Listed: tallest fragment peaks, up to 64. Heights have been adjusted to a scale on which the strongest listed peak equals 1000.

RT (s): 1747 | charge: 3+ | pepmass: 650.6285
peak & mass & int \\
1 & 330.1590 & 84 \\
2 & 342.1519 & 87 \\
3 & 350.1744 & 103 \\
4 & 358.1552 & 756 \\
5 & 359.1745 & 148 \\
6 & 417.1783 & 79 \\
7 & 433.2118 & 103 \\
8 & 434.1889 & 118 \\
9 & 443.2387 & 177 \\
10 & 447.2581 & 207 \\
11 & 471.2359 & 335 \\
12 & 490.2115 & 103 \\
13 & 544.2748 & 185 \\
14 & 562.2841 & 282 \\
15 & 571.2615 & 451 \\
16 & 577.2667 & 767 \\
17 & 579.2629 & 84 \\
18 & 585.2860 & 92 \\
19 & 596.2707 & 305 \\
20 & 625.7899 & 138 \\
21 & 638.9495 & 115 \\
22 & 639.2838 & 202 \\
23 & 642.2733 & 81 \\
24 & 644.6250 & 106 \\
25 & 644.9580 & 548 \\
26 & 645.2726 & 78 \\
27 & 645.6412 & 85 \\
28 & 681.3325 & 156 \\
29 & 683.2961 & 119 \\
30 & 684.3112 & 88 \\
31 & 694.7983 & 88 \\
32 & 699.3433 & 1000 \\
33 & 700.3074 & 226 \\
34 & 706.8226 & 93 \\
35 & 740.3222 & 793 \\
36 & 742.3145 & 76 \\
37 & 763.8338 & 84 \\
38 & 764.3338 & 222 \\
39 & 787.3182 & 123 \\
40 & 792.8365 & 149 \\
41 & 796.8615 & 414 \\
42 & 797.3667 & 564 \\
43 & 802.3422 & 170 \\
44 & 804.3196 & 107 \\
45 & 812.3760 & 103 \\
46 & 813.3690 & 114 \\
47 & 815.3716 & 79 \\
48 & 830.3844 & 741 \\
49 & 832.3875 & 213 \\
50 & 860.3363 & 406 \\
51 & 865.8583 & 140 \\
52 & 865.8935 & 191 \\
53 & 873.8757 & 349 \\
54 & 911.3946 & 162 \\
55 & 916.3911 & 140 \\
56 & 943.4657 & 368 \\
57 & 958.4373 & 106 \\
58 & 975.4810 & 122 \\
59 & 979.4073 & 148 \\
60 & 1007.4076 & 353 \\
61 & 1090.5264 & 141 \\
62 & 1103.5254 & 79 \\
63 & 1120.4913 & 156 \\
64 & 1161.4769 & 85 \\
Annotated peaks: none made
First choice: no peptide assigned
Neutral mass: 1948.864 Da

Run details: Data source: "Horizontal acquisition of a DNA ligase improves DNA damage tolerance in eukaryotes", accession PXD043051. Organism of origin: Adineta vaga. Sample details: material: whole animal soluble protein extract. Proteolysis: trypsin. The data come from timsTOF Pro.